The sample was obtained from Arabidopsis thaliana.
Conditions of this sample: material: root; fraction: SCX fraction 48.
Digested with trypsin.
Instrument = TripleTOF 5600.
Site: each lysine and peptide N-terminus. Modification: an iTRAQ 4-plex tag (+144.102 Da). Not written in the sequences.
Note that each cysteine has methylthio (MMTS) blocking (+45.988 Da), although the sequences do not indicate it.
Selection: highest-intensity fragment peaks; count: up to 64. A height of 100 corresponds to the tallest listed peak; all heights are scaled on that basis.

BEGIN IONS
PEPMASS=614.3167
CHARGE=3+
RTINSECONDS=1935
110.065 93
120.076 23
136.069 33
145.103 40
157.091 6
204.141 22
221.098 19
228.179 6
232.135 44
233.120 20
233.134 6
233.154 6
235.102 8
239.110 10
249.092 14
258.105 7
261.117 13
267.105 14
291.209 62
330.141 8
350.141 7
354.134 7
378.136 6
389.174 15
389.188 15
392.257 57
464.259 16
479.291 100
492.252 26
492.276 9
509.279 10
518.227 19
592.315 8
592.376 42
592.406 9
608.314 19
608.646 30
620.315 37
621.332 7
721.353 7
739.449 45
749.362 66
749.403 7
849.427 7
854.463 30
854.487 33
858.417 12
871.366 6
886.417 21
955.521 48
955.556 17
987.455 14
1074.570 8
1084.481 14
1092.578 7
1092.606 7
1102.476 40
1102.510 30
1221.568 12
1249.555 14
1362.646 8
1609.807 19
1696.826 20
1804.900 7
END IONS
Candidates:
  SPYQEHTDFLSTK [confident]
Modified residues: only the fixed ones
Error: +2.0 ppm
Bond coverage: 10 of 12
Measured neutral mass: 1839.928 Da
Residues the ladder does not order: P2-Y3, T12-K13
Peak labels:
ion	m/z
int. QE	258.105
y2	392.257
a3	464.259
y3	479.291
b3	492.252
a4	592.315
y4	592.376
prec-H2O^3+	608.314
prec-NH3^3+	608.646
b4	620.315
y5	739.449
b5	749.362
y6	854.463
a6	858.417
b6	886.417
y7	955.521
b7	987.455
y8-H2O	1074.570
b8-H2O	1084.481
y8	1092.578
b8	1102.476
a9	1221.568
b9	1249.555
b10	1362.646
y12	1609.807